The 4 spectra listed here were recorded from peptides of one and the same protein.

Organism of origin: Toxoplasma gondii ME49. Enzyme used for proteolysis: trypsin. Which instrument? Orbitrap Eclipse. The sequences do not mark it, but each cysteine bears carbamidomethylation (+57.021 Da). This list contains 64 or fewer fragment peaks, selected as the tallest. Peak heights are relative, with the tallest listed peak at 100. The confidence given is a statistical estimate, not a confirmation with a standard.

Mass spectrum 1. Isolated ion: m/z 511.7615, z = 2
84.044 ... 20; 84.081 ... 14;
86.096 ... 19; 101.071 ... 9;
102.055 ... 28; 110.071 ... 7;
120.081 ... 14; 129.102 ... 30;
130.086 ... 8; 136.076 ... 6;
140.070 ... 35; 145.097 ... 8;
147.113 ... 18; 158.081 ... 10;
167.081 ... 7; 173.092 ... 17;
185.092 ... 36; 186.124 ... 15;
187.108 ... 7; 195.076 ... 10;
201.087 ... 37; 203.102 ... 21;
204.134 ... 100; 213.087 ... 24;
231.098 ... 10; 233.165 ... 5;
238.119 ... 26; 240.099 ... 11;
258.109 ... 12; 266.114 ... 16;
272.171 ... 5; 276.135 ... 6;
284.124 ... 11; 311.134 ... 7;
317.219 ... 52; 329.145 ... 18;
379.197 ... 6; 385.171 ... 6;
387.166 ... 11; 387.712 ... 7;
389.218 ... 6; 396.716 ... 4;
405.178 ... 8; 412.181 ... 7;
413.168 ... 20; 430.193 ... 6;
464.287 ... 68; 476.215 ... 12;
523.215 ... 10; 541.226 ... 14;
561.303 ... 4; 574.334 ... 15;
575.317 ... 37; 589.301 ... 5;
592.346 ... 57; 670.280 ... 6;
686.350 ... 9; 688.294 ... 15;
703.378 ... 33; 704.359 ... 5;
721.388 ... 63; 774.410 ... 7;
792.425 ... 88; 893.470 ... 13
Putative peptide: ETAEQFLGK - 99%
Matched peaks: 84.044 [Imm-E-H2O]; 84.081 [Imm-K-NH3]; 86.096 [Imm-L/I]; 101.071 [Imm-Q]; 102.055 [a_1]; 120.081 [Imm-F]; 129.102 [y_1-H2O]; 130.086 [y_1-NH3]; 145.097 [int TA-CO]; 147.113 [y_1]; 173.092 [int TA]; 186.124 [y_2-H2O]; 187.108 [y_2-NH3]; 201.087 [int AE]; 203.102 [a_2]; 204.134 [y_2]; 213.087 [b_2-H2O]; 231.098 [b_2]; 240.099 [int EQ-H2O]; 258.109 [int EQ]; 276.135 [int QF]; 284.124 [b_3-H2O]; 311.134 [int AEQ-H2O]; 317.219 [y_3]; 329.145 [int AEQ]; 387.166 [int EQF-H2O]; 387.712 [y_7-H2O^2+]; 389.218 [int QFL]; 396.716 [y_7^2+]; 405.178 [int EQF]; 413.168 [b_4-H2O]; 430.193 [int TAEQ]; 464.287 [y_4]; 476.215 [int AEQF]; 541.226 [b_5-H2O]; 575.317 [y_5-NH3]; 592.346 [y_5]; 688.294 [b_6-H2O]; 703.378 [y_6-H2O]; 704.359 [y_6-NH3]; 721.388 [y_6]; 774.410 [y_7-H2O]; 792.425 [y_7]; 893.470 [y_8]

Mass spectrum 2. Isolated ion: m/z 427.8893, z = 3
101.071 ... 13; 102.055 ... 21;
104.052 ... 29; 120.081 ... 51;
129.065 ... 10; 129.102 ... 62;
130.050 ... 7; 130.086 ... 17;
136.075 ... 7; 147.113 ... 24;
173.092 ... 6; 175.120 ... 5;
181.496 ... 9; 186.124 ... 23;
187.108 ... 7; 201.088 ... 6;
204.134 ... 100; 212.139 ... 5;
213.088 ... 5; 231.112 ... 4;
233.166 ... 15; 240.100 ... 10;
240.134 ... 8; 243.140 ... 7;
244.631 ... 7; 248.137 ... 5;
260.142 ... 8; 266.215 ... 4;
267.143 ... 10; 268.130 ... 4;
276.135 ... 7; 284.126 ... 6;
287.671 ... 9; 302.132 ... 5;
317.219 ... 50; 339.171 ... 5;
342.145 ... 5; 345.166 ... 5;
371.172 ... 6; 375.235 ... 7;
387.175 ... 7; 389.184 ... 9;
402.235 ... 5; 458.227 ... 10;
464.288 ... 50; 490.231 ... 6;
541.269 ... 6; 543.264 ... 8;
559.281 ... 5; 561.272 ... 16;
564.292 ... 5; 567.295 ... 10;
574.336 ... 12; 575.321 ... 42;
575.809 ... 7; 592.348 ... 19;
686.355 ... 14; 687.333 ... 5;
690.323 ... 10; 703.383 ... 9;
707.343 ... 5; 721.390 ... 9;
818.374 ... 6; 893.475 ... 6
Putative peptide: MKETAEQFLGK - 99%
Matched peaks: 101.071 [Imm-Q]; 102.055 [Imm-E]; 104.052 [Imm-M]; 120.081 [Imm-F]; 129.102 [y_1-H2O]; 130.086 [y_1-NH3]; 147.113 [y_1]; 173.092 [int TA]; 186.124 [y_2-H2O]; 187.108 [y_2-NH3]; 201.088 [int AE]; 204.134 [y_2]; 260.142 [b_2]; 276.135 [int QF]; 317.219 [y_3]; 371.172 [b_3-H2O]; 389.184 [b_3]; 464.288 [y_4]; 490.231 [b_4]; 543.264 [b_5-H2O]; 561.272 [b_5]; 567.295 [y_10-NH3^2+]; 575.321 [y_5-NH3]; 575.809 [y_10^2+]; 592.348 [y_5]; 690.323 [b_6]; 703.383 [y_6-H2O]; 721.390 [y_6]; 818.374 [b_7]; 893.475 [y_8]

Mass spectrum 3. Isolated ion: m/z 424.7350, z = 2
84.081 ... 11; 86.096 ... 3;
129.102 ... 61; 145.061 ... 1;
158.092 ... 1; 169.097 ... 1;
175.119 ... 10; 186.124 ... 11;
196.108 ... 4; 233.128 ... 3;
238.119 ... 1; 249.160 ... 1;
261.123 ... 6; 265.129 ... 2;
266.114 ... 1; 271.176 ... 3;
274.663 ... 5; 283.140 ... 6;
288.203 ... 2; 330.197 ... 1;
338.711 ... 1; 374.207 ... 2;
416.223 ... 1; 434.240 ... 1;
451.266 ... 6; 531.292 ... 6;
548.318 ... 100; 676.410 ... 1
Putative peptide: DGKPYIR - 99%
Matched peaks: 84.081 [Imm-K-NH3]; 86.096 [Imm-L/I]; 145.061 [a_2]; 158.092 [y_1-NH3]; 175.119 [y_1]; 186.124 [int GK]; 233.128 [int PY-CO]; 261.123 [int PY]; 271.176 [y_2-NH3]; 274.663 [y_4^2+]; 283.140 [b_3-H2O]; 288.203 [y_2]; 330.197 [y_5-NH3^2+]; 338.711 [y_5^2+]; 374.207 [int PYI]; 416.223 [prec-NH3^2+]; 434.240 [y_3-NH3]; 451.266 [y_3]; 531.292 [y_4-NH3]; 548.318 [y_4]; 676.410 [y_5]

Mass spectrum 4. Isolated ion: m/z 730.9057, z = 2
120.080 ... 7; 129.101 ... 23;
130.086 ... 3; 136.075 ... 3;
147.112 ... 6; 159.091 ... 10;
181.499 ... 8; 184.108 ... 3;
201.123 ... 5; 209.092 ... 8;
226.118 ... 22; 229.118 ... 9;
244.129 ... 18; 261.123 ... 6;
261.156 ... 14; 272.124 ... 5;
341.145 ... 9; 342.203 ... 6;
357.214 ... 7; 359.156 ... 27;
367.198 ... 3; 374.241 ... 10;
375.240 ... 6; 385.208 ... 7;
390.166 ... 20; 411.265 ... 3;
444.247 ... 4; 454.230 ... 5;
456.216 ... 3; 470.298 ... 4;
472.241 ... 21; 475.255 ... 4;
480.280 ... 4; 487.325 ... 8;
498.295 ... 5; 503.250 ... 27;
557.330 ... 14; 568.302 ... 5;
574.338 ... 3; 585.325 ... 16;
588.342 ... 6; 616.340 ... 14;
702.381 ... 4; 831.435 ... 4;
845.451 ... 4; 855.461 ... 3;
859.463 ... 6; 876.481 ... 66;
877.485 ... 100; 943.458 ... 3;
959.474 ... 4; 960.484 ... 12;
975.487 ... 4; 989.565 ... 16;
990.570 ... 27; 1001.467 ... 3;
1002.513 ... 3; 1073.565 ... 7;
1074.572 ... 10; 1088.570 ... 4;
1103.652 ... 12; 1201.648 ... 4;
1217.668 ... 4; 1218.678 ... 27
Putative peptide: DKDLLPYEIINK - 99%
Matched peaks: 129.101 [y_1-H2O]; 130.086 [y_1-NH3]; 136.075 [Imm-Y]; 147.112 [y_1]; 226.118 [b_2-H2O]; 244.129 [b_2]; 261.156 [y_2]; 341.145 [b_3-H2O]; 342.203 [int DLL]; 357.214 [y_3-NH3]; 359.156 [b_3]; 374.241 [y_3]; 390.166 [int PYE]; 444.247 [a_4]; 454.230 [b_4-H2O]; 470.298 [y_4-NH3]; 472.241 [b_4]; 487.325 [y_4]; 503.250 [int LPYE]; 557.330 [a_5]; 568.302 [b_5-NH3]; 585.325 [b_5]; 859.463 [y_7-NH3]; 876.481 [y_7]; 989.565 [y_8]; 1217.668 [y_10]

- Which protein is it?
  Chaperonin protein BiP (TGME49_311720, A0A125YJG5).

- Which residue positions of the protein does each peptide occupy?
  DKDLLPYEIINK (121-132), DGKPYIR (133-139), MKETAEQFLGK (162-172), ETAEQFLGK (164-172).

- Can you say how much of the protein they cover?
  4% coverage, from 30 of 668 residues.